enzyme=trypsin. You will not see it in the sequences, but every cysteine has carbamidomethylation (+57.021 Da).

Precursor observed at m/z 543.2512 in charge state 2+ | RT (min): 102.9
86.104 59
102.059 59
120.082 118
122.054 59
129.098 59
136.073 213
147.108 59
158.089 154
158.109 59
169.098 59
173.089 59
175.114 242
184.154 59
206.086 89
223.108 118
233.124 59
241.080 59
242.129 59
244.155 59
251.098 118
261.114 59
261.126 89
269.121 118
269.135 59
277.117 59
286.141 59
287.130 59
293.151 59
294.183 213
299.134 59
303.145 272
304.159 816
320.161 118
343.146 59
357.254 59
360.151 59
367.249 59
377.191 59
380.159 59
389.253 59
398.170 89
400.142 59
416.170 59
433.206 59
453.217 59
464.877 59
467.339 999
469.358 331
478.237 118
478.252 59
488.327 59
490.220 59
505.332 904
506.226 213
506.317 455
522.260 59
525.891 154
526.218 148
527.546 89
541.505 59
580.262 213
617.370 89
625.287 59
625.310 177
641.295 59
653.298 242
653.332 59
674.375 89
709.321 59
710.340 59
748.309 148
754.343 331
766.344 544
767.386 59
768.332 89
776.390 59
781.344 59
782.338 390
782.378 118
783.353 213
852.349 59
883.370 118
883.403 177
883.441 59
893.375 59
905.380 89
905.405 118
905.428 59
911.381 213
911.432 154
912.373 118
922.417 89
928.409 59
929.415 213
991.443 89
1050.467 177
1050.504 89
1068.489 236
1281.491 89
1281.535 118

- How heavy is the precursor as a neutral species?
  Computed: 1084.488 Da. Method: (m/z − 1.00728) × 2.

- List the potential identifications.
  YRGEFEER (confidence 99%)

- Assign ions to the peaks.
  304.159 -> y2, 766.344 -> y6, 782.338 -> b6, 754.343 -> a6, 303.145 -> b2-NH3, 175.114 -> y1, 653.298 -> b5, 136.073 -> imm Y, 506.226 -> b4, 580.262 -> y4, 783.353 -> b6 isotope, 911.381 -> b7, 625.310 -> a5, 158.089 -> y1-NH3, 748.309 -> y6-H2O, 120.082 -> imm F, 320.161 -> b2, 478.237 -> a4, 905.405 -> y7-NH3, 912.373 -> b7 isotope, 922.417 -> y7, 286.141 -> y2-H2O, 287.130 -> y2-NH3, 360.151 -> b3-NH3, 377.191 -> b3, 416.170 -> y3-NH3, 433.206 -> y3, 453.217 -> y7-NH3++, 709.321 -> y5, 893.375 -> b7-H2O

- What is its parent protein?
  Chaperone protein ClpB (clpB, P71404, Helicobacter pylori), residues 249 to 256.

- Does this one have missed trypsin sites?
  1 found, after R2.

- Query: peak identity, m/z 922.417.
  That's y7 at m/z 922.417, in other words the last 7 residues (RGEFEER), charge 1+.